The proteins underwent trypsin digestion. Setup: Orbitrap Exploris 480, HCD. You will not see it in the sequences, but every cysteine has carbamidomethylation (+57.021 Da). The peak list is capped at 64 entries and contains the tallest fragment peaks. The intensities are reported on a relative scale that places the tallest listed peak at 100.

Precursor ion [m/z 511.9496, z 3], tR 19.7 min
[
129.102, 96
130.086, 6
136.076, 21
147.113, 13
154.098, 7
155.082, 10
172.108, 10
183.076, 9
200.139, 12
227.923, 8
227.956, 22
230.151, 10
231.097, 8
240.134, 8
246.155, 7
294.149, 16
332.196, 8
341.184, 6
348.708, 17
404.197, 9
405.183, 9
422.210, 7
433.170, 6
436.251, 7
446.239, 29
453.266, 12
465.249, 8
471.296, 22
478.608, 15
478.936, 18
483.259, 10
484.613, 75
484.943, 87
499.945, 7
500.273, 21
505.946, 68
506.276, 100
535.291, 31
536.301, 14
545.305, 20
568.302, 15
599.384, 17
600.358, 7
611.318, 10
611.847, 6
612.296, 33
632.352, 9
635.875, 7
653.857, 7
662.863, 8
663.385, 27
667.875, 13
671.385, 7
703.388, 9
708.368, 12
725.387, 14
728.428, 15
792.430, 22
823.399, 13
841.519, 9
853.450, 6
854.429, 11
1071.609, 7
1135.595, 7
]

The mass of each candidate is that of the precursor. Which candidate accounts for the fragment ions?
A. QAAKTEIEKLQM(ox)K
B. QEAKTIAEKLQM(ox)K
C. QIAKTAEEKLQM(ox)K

Answer: A

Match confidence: 99%
Ions assigned: 129.10 (y1-H2O), 130.09 (y1-NH3), 147.11 (y1), 172.11 (a2), 183.08 (b2-NH3), 200.14 (int(AK)), 230.15 (y2-CH4SO), 231.10 (int(TE)), 294.15 (y2), 332.20 (y5 2+), 404.20 (y3-H2O), 405.18 (y3-NH3), 422.21 (y3), 453.27 (y7 2+), 471.30 (y4-CH4SO), 483.26 (b5-NH3), 500.27 (b5), 505.95 (p-H2O 3+), 506.28 (p-NH3 3+), 535.29 (y4), 568.30 (y9 2+), 599.38 (y5-CH4SO), 600.36 (y10-CH4SO 2+), 611.32 (b6-H2O), 611.85 (b11-H2O 2+), 612.30 (b6-NH3), 632.35 (y10 2+), 635.88 (y11-CH4SO 2+), 663.39 (y5), 667.88 (y11 2+), 703.39 (y12 2+), 725.39 (b7-NH3), 728.43 (y6-CH4SO), 792.43 (y6), 841.52 (y7-CH4SO), 853.45 (b8-H2O), 854.43 (b8-NH3), 1071.61 (y9-CH4SO), 1135.60 (y9)